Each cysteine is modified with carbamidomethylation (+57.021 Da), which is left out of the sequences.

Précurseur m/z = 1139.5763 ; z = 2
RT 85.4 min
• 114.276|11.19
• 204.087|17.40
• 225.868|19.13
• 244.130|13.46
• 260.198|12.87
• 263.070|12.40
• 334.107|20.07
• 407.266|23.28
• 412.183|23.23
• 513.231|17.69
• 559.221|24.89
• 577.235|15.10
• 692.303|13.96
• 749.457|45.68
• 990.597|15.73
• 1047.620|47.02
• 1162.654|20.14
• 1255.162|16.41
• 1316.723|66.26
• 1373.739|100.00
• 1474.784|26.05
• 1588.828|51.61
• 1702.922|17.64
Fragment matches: 244.13 [b_3], 260.20 [y_2], 263.07 [DM[Oxidation] internal], 334.11 [ADM[Oxidation] internal], 407.27 [y_3], 412.18 [b_5-H2O], 513.23 [b_6-CH4SO], 559.22 [b_6-H2O], 577.24 [b_6], 749.46 [y_7], 990.60 [y_10], 1047.62 [y_11], 1162.65 [y_12], 1316.72 [y_14], 1373.74 [y_15], 1474.78 [y_16], 1588.83 [y_17]
Call: SGVADM[Oxidation]INTGPGN[Deamidated]GGAITGALFLK
Assignment confidence: 98%
Theoretical neutral mass: 2277.1311 Da | Backbone bonds with an ion: 12 of 23 | Taxon: Solanum lycopersicum | Residues whose order the peaks leave open: S1-V3, A4-M6, P11-G12, G15-I17, T18-L21, L23-K24

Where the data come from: The biological source of the sample is Solanum lycopersicum. Sample details: strain: Micro-Tom; material: stamens from 10 mm floral buds. The proteins underwent trypsin digestion. Mass spectrometer used: Q Exactive.